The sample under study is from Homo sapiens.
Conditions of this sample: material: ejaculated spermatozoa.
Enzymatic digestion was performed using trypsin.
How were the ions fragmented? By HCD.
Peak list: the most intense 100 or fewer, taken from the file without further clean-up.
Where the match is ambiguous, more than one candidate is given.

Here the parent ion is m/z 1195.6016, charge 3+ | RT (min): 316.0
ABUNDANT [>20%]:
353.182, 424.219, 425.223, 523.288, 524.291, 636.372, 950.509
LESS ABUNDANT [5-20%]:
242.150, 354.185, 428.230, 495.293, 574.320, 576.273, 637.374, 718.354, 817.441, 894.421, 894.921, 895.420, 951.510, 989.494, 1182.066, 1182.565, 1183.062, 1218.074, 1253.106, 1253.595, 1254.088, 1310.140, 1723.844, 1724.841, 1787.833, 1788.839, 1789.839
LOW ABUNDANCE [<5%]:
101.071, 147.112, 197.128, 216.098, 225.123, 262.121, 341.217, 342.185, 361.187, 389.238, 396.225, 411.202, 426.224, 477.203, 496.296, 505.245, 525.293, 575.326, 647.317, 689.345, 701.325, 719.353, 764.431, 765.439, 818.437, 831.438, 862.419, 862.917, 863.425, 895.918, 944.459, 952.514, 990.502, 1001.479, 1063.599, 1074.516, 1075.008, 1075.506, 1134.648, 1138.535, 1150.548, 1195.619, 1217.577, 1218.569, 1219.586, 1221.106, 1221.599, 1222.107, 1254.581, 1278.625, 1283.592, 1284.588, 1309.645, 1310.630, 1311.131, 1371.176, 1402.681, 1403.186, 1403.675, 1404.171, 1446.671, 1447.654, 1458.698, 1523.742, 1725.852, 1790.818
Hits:
1. QLQAVLQWIAASQFNVPMLYFM(ox)GDKDGQLEK, 99%
Chemical formula: C163H250N40O47S2
Matched intensity: 83%
Bond coverage: 17 of 30
Protein match: A-kinase anchor protein 4 (AKAP4, Q5JQC9)
Measured neutral mass: 3583.783 Da
Residues whose order the peaks leave open: Q1-L2, Q3-Q7, F14-V16, P17-L19, F21-M22, G23-D24, G27-Q28, L29-E30
Ions assigned: 424.219 [b4-NH3], 523.288 [b5-NH3], 353.182 [b3-NH3], 636.372 [b6-NH3], 950.509 [b8-NH3], 524.291 [b5-NH3 isotope], 425.223 [b4-NH3 isotope], 894.421 [y15 2+], 894.921 [y15 2+ isotope], 951.510 [b8-NH3 isotope], 1788.839 [y15 isotope], 1787.833 [y15], 354.185 [b3-NH3 isotope], 574.320 [y5], 637.374 [b6-NH3 isotope], 895.420 [y15 2+ 2nd isotope], 817.441 [y7], 428.230 [int(LQW)], 1723.844 [y15-CH4SO], 1789.839 [y15 2nd isotope], 1218.074 [y21 2+ isotope], 1253.106 [y22 2+], 1183.062 [y20 2+ 2nd isotope], 1724.841 [y15-CH4SO isotope], 242.150 [b2], 1182.066 [y20 2+], 1310.140 [y23 2+ isotope], 1182.565 [y20 2+ isotope], 989.494 [y9], 764.431 [b7-NH3], 862.419 [y15-CH4SO 2+], 1217.577 [y21 2+], 1218.569 [y21 2+ 2nd isotope], 862.917 [y15-CH4SO 2+ isotope], 101.071 [a1], 1283.592 [y11], 1063.599 [b9-NH3], 1074.516 [y18 2+], 525.293 [b5-NH3 2nd isotope], 952.514 [b8-NH3 2nd isotope], 1309.645 [y23 2+], 1403.186 [y24 2+ isotope], 389.238 [y3], 689.345 [y6], 216.098 [int(SQ)], 262.121 [int(FN)], 990.502 [y9 isotope], 1134.648 [b10-NH3], 1725.852 [y15-CH4SO 2nd isotope], 1402.681 [y24 2+], 1446.671 [y12], 426.224 [b4-NH3 2nd isotope], 765.439 [b7-NH3 isotope], 818.437 [y7 isotope], 1138.535 [y19 2+], 505.245 [int(PMLY)], 342.185 [int(PML)], 341.217 [int(VLQ)], 895.918 [y15 2+ 3rd isotope], 147.112 [y1], 575.326 [y5 isotope], 225.123 [b2-NH3], 361.187 [int(FNV)], 1284.588 [y11 isotope], 197.128 [int(VP)], 863.425 [y15-CH4SO 2+ 2nd isotope]